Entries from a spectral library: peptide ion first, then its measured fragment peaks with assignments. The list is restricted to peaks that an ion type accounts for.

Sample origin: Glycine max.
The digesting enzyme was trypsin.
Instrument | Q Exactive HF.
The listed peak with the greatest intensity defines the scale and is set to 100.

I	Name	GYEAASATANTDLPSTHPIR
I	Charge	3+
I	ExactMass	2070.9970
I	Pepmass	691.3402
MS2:
155.081 5 int AT-H2O | 159.076 7 int AS | 173.092 8 int AT | 175.119 10 y1 | 186.087 2 int AN | 193.097 90 a2 | 201.087 7 int EA | 216.097 11 int NT | 221.092 43 b2 | 242.113 8 int SAT-H2O
260.123 4 int SAT | 287.135 6 int TAN | 293.114 4 int YE | 331.125 5 int NTD | 331.162 2 int ASAT | 350.134 20 b3 | 364.152 4 int YEA | 385.255 37 y3 | 404.233 9 y7++ | 421.170 8 b4
423.198 3 int PSTH | 460.771 2 y8++ | 492.211 2 b5 | 522.313 14 y4 | 710.398 9 y6 | 747.391 2 y14++ | 790.424 5 y7-NH3 | 790.903 2 y15++ | 807.446 100 y7 | 826.421 2 y16++
920.533 24 y8 | 1035.555 24 y9 | 1136.619 15 y10 | 1233.623 2 y11-NH3 | 1250.651 17 y11 | 1321.685 10 y12 | 1422.741 3 y13
Certainty: secure

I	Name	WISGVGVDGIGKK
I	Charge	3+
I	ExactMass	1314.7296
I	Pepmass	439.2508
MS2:
129.102 100 y1-H2O | 130.086 8 y1-NH3 | 145.061 10 int SG | 147.113 21 y1 | 157.097 16 int GV | 159.092 83 imm W | 173.129 6 int IS-CO | 186.124 59 int GK | 201.123 6 int IS | 215.103 3 int VD
244.130 11 int SGV | 251.671 8 y5++ | 272.125 6 int GVD | 272.175 82 a2 | 275.207 10 y2 | 286.140 6 int DGI | 300.171 9 b2 | 301.151 9 int SGVG | 309.186 6 y6++ | 329.145 3 int GVDG
332.229 46 y3 | 343.161 3 int DGIG | 445.312 10 y4 | 502.335 46 y5 | 508.789 6 y11++ | 599.349 9 y6-H2O | 617.361 71 y6 | 716.424 13 y7 | 755.435 8 y8-H2O | 773.451 65 y8
1016.568 5 y11
Certainty: secure